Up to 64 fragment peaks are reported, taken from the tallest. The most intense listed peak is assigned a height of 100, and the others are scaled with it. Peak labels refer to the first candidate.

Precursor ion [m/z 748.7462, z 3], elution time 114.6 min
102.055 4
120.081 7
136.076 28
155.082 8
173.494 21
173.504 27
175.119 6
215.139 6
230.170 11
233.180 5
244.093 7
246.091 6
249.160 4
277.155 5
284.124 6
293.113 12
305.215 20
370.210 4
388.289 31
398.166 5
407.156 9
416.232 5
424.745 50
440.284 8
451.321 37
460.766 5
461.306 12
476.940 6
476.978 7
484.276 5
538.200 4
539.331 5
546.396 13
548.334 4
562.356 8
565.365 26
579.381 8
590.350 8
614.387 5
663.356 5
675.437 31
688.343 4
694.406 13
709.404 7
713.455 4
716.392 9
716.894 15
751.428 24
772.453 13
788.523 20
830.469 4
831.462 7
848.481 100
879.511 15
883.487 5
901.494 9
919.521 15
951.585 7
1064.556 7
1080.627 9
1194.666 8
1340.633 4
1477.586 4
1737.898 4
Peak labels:
| m/z | ion |
|---|---|
| 451.321 | y1 |
| 565.365 | y2 |
| 694.406 | y3 |
| 751.428 | y4 |
| 848.481 | y5 |
| 424.745 | y5++ |
| 919.521 | y6 |
| 546.396 | b2 |
| 675.437 | b3 |
| 788.523 | b4 |
| 951.585 | b5 |
| 1080.627 | b6 |
| 1194.666 | b7 |
| 663.356 | b8++ |
| 548.334 | y2-NH3 |
| 830.469 | y5-H2O |
| 831.462 | y5-NH3 |
| 416.232 | y5-NH3++ |
| 155.082 | int(PG) |
| 244.093 | int(EN) |
| 246.091 | int(NM) |
| 249.160 | int(IY-CO) |
| 277.155 | int(IY) |
| 284.124 | int(PGE) |
| 293.113 | int(YE) |
| 398.166 | int(PGEN) |
| 407.156 | int(YEN) |
| 538.200 | int(YENM) |
| 562.356 | int(K[TMTpro]E) |
| 102.055 | Imm-E |
| 136.076 | Imm-Y |
| 305.215 | tag ion |
Leading candidate: LK[TMTpro]EIYENMAPGENK[TMTpro]
Confidence: near certain
Modified residues: a TMTpro tag on K2 and a TMTpro tag on K14 | Formula: C87[13C]14H164N20[15N]4O30S | Theoretical neutral mass: 2243.2117 Da | Precursor mass error: +2.3 ppm | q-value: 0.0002 | Observed mass: 2243.217 Da | Residues the ladder does not order: L1-K2

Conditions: Sample species: Mus musculus. Digestion of the proteins employed trypsin. Acquisition: HCD on Orbitrap Fusion.